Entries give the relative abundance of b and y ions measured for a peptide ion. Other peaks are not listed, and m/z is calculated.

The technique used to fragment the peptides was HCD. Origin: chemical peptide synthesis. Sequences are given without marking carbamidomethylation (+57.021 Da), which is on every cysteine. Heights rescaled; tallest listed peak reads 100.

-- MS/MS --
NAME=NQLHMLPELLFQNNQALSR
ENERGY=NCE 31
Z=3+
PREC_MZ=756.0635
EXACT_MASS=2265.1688
[175.119 16] y1
[243.109 13] b2
[262.151 41] y2
[356.193 6] b3
[369.192 1] b6 2+
[375.235 24] y3
[417.718 6] b7 2+
[446.272 33] y4
[465.741 5] y8 2+
[482.239 31] b8 2+
[493.252 20] b4
[538.781 39] b9 2+
[539.275 24] y9 2+
[574.331 20] y5
[595.324 9] b10 2+
[595.817 6] y10 2+
[624.292 40] b5
[668.858 1] b11 2+
[688.374 38] y6
[737.376 100] b6
[802.417 91] y7
[834.429 5] b7
[846.930 1] b14 2+
[887.469 1] y15 2+
[910.959 1] b15 2+
[930.475 75] y8
[963.472 64] b8
[1076.556 71] b9
[1076.570 71] y18 2+
[1077.544 99] y9
[1189.640 34] b10
[1190.628 28] y10
[1303.712 2] y11
[1336.708 9] b11
[1464.767 2] b12

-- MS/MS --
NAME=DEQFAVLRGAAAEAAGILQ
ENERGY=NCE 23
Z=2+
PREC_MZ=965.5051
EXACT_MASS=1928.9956
[147.076 2] y1
[245.077 1] b2
[260.160 10] y2
[373.135 2] b3
[373.245 1] y3
[430.266 3] y4
[501.303 3] y5
[520.204 2] b4
[572.340 3] y6
[579.799 1] b11 2+
[591.241 3] b5
[615.317 2] b12 2+
[679.839 11] b13 2+
[690.309 5] b6
[701.383 3] y7
[715.357 18] b14 2+
[750.876 21] b15 2+
[772.420 2] y8
[779.386 100] b16 2+
[803.393 2] b7
[835.928 58] b17 2+
[843.457 1] y9
[843.470 1] y17 2+
[892.471 25] b18 2+
[959.495 8] b8
[971.516 1] y11
[1016.516 1] b9
[1087.553 9] b10
[1127.617 1] y12
[1158.590 8] b11
[1229.627 7] b12
[1240.701 2] y13
[1339.769 1] y14
[1358.670 6] b13
[1410.806 1] y15
[1429.707 4] b14
[1500.744 3] b15
[1557.766 1] b16

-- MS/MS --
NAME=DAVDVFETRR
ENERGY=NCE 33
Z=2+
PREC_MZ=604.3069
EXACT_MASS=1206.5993
[175.119 29] y1
[187.071 25] b2
[286.140 11] b3
[354.693 6] y5 2+
[401.167 21] b4
[404.227 100] y6 2+
[432.268 8] y3
[461.741 7] y7 2+
[500.235 5] b5
[511.275 12] y8 2+
[546.793 85] y9 2+
[561.310 5] y4
[647.304 2] b6
[708.379 11] y5
[776.346 2] b7
[807.447 5] y6
[922.474 10] y7
[1033.495 8] b9

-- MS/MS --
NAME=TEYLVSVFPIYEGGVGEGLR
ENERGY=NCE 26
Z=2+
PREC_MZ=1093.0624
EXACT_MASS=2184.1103
[175.119 3] y1
[231.098 10] b2
[394.161 21] b3
[507.245 18] b4
[606.313 10] b5
[623.825 3] y12 2+
[693.345 4] b6
[744.400 5] y8
[792.414 3] b7
[873.442 4] y9
[939.482 4] b8
[1036.506 11] y10
[1246.643 100] y12
[1393.711 82] y13
[1492.779 18] y14
[1579.812 38] y15
[1678.880 10] y16

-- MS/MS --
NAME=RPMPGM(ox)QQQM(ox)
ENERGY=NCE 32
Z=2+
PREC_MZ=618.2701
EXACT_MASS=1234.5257
[166.053 56] y1
[254.161 46] b2
[294.112 18] y2
[343.659 9] b6 2+
[385.202 100] b3
[407.689 12] b7 2+
[422.170 3] y3
[471.718 15] b8 2+
[482.254 4] b4
[535.747 10] b9 2+
[539.276 17] b5
[686.311 41] b6
[754.286 2] y6
[814.370 30] b7
[942.428 46] b8
[982.379 3] y8
[1070.487 20] b9

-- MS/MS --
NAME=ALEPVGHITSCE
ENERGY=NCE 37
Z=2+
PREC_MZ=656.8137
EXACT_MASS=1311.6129
[148.060 25] y1
[185.128 100] b2
[308.091 35] y2
[314.171 10] b3
[395.123 8] y3
[704.373 7] b7
[746.314 12] y6
[803.335 15] y7
[902.404 8] y8
[999.456 41] y9

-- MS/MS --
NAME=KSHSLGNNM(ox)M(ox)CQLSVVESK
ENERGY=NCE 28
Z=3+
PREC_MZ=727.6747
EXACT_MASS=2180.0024
[147.113 17] y1
[216.134 21] b2
[234.145 94] y2
[353.193 23] b3
[363.187 66] y3
[419.712 16] b8 2+
[440.225 10] b4
[462.256 64] y4
[493.230 43] b9 2+
[525.268 6] y9 2+
[553.309 26] b5
[561.324 31] y5
[566.747 36] b10 2+
[598.786 16] y10 2+
[610.331 3] b6
[646.763 27] b11 2+
[648.356 100] y6
[672.304 22] y11 2+
[710.792 46] b12 2+
[724.374 18] b7
[729.325 14] y12 2+
[761.440 78] y7
[767.334 39] b13 2+
[786.347 4] y13 2+
[810.850 19] b14 2+
[814.857 16] y14 2+
[838.417 23] b8
[860.384 25] b15 2+
[871.400 9] y15 2+
[889.499 46] y8
[909.918 20] b16 2+
[914.916 7] y16 2+
[974.440 28] b17 2+
[983.445 8] y17 2+
[985.452 12] b9
[1026.961 6] y18 2+
[1049.530 48] y9
[1196.565 18] y10

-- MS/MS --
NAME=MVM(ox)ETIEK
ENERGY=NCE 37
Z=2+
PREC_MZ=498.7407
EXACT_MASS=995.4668
[147.113 54] y1
[231.116 54] b2
[276.155 72] y2
[383.686 5] y6 2+
[389.239 45] y3
[433.220 11] y7 2+
[490.287 71] y4
[608.242 3] b5
[619.330 58] y5
[766.365 100] y6
[865.434 26] y7

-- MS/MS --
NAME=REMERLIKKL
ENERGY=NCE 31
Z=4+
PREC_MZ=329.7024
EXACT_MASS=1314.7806
[130.102 10] y3 3+
[132.102 34] y1
[260.197 38] y2
[286.151 79] b2
[351.671 100] b5 2+
[388.292 15] y3
[408.213 10] b6 2+
[417.191 14] b3
[464.755 7] b7 2+
[528.803 13] b8 2+

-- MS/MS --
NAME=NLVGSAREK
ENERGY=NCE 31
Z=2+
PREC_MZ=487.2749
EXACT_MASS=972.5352
[147.113 2] y1
[228.134 40] b2
[327.203 18] b3
[373.711 13] y7 2+
[430.253 6] y8 2+
[503.294 4] y4
[590.326 8] y5
[647.347 100] y6
[746.416 90] y7

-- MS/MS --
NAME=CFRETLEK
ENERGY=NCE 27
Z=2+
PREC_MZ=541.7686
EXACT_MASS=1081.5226
[147.113 57] y1
[276.155 24] y2
[308.106 1] b2
[347.652 8] b5 2+
[388.219 1] y6 2+
[389.239 5] y3
[404.195 6] b6 2+
[461.753 2] y7 2+
[464.207 4] b3
[468.716 8] b7 2+
[490.287 7] y4
[593.250 9] b4
[619.330 3] y5
[694.298 24] b5
[775.431 3] y6
[807.382 61] b6
[922.499 1] y7
[936.424 100] b7